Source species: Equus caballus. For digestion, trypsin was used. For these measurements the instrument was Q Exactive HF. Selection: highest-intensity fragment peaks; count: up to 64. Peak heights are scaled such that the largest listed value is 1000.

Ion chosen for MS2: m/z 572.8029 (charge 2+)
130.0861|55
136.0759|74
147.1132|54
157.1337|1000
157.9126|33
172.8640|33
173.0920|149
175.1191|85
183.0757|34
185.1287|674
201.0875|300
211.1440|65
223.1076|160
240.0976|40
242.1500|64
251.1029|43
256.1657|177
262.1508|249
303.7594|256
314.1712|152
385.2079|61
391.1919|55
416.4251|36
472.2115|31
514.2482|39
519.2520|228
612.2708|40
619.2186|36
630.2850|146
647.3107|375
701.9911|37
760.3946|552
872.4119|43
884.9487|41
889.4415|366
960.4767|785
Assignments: 157.1337 (a2), 173.0920 (internal AE-CO), 175.1191 (y1), 183.0757 (internal AE-H2O), 185.1287 (b2), 201.0875 (internal AE), 242.1500 (internal LQ), 256.1657 (b3), 262.1508 (y2), 314.1712 (internal LAE), 385.2079 (b4), 391.1919 (y3), 519.2520 (y4), 630.2850 (y5-NH3), 647.3107 (y5), 760.3946 (y6), 872.4119 (y7-NH3), 889.4415 (y7), 960.4767 (y8)
First choice: ALAELQQESR
Confidence: confident, 99%
Chemical formula: C47H81N15O18
Calculated monoisotopic mass: 1143.5884 Da
Precursor mass error: +2.5 ppm
Intensity explained: 84%
Cleavages seen: 8 of 9
Protein: Pentraxin-related protein PTX3 (PTX3, A0A3Q2LN10)
Residues: 116-125
Organism: Equus caballus
Observed mass: 1143.591 Da
Order taken from the database: A1-L2